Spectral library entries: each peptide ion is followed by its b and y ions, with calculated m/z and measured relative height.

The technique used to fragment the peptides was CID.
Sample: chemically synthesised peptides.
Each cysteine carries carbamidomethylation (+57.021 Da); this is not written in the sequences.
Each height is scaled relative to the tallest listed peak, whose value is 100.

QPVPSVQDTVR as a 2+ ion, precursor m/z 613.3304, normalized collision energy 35
325.187 2 b3
375.235 5 y3
451.241 100 y8++
490.262 6 y4
500.775 9 y9++
618.321 6 y5
717.389 6 y6
804.421 3 y7
901.474 14 y8

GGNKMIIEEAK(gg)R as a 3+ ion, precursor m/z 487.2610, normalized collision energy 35
175.119 15 y1
229.093 2 b3
244.651 6 y3++
301.160 4 b6++
309.172 5 y4++
357.188 13 b4
373.693 13 y5++
417.257 39 y2
422.223 14 b8++
430.235 34 y6++
488.294 1 y3
522.263 6 b10++
552.297 6 y8++
601.313 100 b6
616.345 10 y9++
617.337 85 y4
643.332 13 b11++
673.366 53 y10++
701.877 2 y11++
714.397 50 b7
746.379 68 y5
843.439 13 b8
859.463 8 y6
972.482 3 b9
1043.519 1 b10

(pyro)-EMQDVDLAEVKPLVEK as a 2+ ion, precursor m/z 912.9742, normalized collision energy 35
276.155 2 y2
371.138 18 b3
375.224 4 y3
486.165 61 b4
488.308 2 y4
563.348 9 y10++
585.234 100 b5
620.861 6 y11++
669.324 1 b12++
670.395 26 y12++
700.261 24 b6
713.456 35 y6
727.909 7 y13++
791.938 2 y14++
812.524 30 y7
813.345 34 b7
839.921 1 b15++
857.458 7 y15++
884.382 22 b8
941.567 35 y8
1012.604 49 y9
1013.424 28 b9
1112.493 6 b10
1125.688 29 y10
1240.588 44 b11
1339.783 3 y12
1450.725 1 b13
1454.810 2 y13
1549.793 1 b14
1678.836 4 b15

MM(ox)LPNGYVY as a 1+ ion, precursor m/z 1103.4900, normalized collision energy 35
392.167 1 b3
603.263 2 b5
660.284 4 b6
712.330 56 y6
823.348 39 b7
825.414 35 y7
922.416 100 b8
972.450 1 y8

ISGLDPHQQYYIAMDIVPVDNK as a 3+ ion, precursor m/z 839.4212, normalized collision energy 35
261.156 2 y2
376.183 3 y3
475.251 1 y4
486.256 6 b5
488.746 2 b9++
551.284 1 y10++
572.304 74 y5
583.309 4 b6
607.826 2 y11++
651.809 7 b11++
671.372 40 y6
689.358 3 y12++
708.351 7 b12++
720.367 2 b7
743.870 24 b13++
770.889 4 y13++
784.456 13 y7
809.390 16 b14++
866.904 28 b15++
898.948 2 y15++
899.483 20 y8
923.446 45 b16++
972.980 100 b17++
976.485 2 b9
1016.004 19 y17++
1021.506 1 b18++
1030.524 18 y9
1071.040 4 b19++
1073.517 3 y18++
1101.561 17 y10
1128.554 7 b20++
1139.548 3 b10
1158.570 5 y20++
1185.575 2 b21++
1214.645 3 y11
1302.611 3 b11
1377.708 1 y12
1415.695 3 b12

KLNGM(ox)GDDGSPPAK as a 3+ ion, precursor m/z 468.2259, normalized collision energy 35
207.129 15 b4++
242.186 5 b2
250.147 4 y5++
278.658 2 y6++
280.647 7 b5++
309.157 2 b6++
315.203 5 y3
336.172 7 y7++
356.229 9 b3
366.671 31 b7++
412.255 100 y4
413.251 29 b4
422.196 9 y9++
424.184 44 b8++
452.695 11 b9++
496.211 38 b10++
499.287 13 y5
524.224 7 y11++
556.309 29 y6
560.286 11 b5
581.246 5 y12++
617.308 4 b6
628.782 5 b13++
671.336 22 y7
732.334 9 b7
847.361 4 b8
904.383 2 b9
991.415 4 b10

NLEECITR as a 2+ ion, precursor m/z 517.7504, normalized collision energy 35
175.119 4 y1
228.134 25 b2
276.167 11 y2
339.666 2 y5++
357.177 16 b3
389.251 5 y3
404.187 3 y6++
460.729 15 y7++
486.219 13 b4
549.281 15 y4
646.250 3 b5
678.324 44 y5
759.334 7 b6
807.367 100 y6
860.382 4 b7

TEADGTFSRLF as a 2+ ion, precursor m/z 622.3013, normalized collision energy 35
231.098 42 b2
279.170 13 y2
302.135 13 b3
417.162 21 b4
435.271 17 y3
474.183 22 b5
483.220 45 b9++
507.256 8 y9++
522.303 56 y4
539.762 100 b10++
571.777 2 y10++
575.231 12 b6
669.372 56 y5
722.299 9 b7
770.420 17 y6
809.331 9 b8
827.441 40 y7
942.468 31 y8
965.432 32 b9
1013.505 71 y9
1078.516 18 b10

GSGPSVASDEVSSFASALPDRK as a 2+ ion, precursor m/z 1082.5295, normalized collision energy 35
303.214 5 y2
418.241 3 y3
485.235 7 b6
515.294 100 y4
556.273 5 b7
589.812 6 y11++
628.378 45 y5
639.346 3 y12++
643.305 7 b8
699.415 25 y6
703.867 8 y13++
758.332 19 b9
761.381 3 y14++
786.447 50 y7
804.897 5 y15++
840.415 22 y16++
857.484 48 y8
887.374 11 b10
889.950 10 y17++
933.466 7 y18++
981.992 22 y19++
986.443 17 b11
1004.552 34 y9
1009.477 12 b21++
1010.503 91 y20++
1054.019 9 y21++
1073.475 66 b12
1091.584 31 y10
1160.507 10 b13
1178.616 95 y11
1277.685 39 y12
1307.575 5 b14
1378.612 11 b15
1406.727 83 y13
1465.644 3 b16
1521.754 30 y14
1536.681 10 b17
1608.786 54 y15
1649.765 26 b18
1679.823 71 y16
1778.892 4 y17
1861.845 20 b20
1865.924 3 y18

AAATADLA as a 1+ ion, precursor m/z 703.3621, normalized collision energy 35
315.166 2 b4
386.203 5 b5
490.251 8 y5
501.230 17 b6
561.288 6 y6
614.314 100 b7

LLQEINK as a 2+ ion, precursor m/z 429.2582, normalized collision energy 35
147.113 1 y1
227.175 29 b2
261.156 3 y2
316.174 7 y5++
355.234 5 b3
372.716 4 y6++
374.240 4 y3
484.277 3 b4
503.282 15 y4
597.361 4 b5
631.341 100 y5
711.404 2 b6
744.425 5 y6